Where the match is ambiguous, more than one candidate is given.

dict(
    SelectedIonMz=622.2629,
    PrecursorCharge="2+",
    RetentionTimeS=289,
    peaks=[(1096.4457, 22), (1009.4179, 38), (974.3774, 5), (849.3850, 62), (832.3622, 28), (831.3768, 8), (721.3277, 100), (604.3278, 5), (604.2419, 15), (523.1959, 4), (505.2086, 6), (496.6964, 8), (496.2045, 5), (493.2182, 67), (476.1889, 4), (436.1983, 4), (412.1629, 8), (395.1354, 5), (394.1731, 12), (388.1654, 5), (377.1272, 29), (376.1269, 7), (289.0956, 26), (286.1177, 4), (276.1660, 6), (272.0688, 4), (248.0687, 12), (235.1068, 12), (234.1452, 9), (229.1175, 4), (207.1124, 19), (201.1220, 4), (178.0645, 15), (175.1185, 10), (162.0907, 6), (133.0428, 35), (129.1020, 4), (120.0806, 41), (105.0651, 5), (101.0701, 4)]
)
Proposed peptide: FSC[Carbamidomethyl]QVEGC[Carbamidomethyl]TR 99%
Mods: carbamidomethylation on C3 and carbamidomethylation on C8; Precursor mass error: -0.7 ppm; Share of listed intensity explained: 86%; Backbone bonds with an ion: 8 of 9; Observed mass: 1242.511 Da
What each peak is:
ion	m/z
y6	721.3277
y4	493.2182
y7	849.3850
immonium F	120.0806
y8	1009.4179
immonium C(cam)	133.0428
b3-H2O	377.1272
y7-NH3	832.3622
int C[Carbamidomethyl]Q	289.0956
y9	1096.4457
a2	207.1124
int SC[Carbamidomethyl]	248.0687
b2	235.1068
y1	175.1185
y8-NH3++	496.6964
y7-H2O	831.3768
int SC[Carbamidomethyl]Q	376.1269
y8++	505.2086
y2	276.1660
int C[Carbamidomethyl]QV	388.1654
b3	395.1354
y8-H2O++	496.2045
y4-NH3	476.1889
immonium Q	101.0701
int VE-CO	201.1220
int VE	229.1175
y3	436.1983
b4	523.1959

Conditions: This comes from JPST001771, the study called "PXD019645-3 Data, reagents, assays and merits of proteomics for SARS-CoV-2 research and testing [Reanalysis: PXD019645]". Sample conditions: material: cells. Peptides were produced with trypsin as the protease. Mass spectrometer: Orbitrap Fusion Lumos.